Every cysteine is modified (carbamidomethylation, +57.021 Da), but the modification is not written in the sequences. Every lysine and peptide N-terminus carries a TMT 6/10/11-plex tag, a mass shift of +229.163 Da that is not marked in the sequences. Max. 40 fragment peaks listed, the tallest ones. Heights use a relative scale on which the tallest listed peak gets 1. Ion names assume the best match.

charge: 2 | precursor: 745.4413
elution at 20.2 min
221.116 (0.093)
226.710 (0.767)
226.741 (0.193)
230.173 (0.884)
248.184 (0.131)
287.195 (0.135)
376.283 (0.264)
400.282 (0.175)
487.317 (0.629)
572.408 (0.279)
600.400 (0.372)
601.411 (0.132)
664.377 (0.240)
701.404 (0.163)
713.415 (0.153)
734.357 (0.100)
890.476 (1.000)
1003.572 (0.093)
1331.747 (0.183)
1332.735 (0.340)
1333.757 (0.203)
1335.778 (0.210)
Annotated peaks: y1 376.283, y3 664.377, y5 890.476, y6 1003.572, b1 287.195, b2 400.282, b3 487.317, b4 600.400, a4 572.408, intact tag 230.173, b4 isotope 601.411
Call: GLSIPECQK
Confidence: confident
Other contenders: none in contention
Elemental formula: C59[13C]8H114N14[15N]2O19S; Calculated monoisotopic mass: 1488.8376 Da; Error: +20.4 ppm; Intensity explained: 62%; Bonds covered: 6 of 8; Measured neutral mass: 1488.868 Da

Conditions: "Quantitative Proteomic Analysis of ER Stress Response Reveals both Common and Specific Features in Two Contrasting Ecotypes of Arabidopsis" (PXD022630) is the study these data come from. The sample material stems from Arabidopsis thaliana. The study compares the proteome response to endoplasmic reticulum stress, induced by tunicamycin, in seedlings of two Arabidopsis ecotypes (Col and Ler) differing in stress sensitivity, with a bzip28 bzip60 double mutant in the Col background as a further control. Untreated and treated seedlings were analysed in three biological replicates using TMT isobaric labelling, so each run holds a mix of conditions. Peptides were produced with trypsin as the protease. How were the spectra acquired? On Q Exactive, using HCD.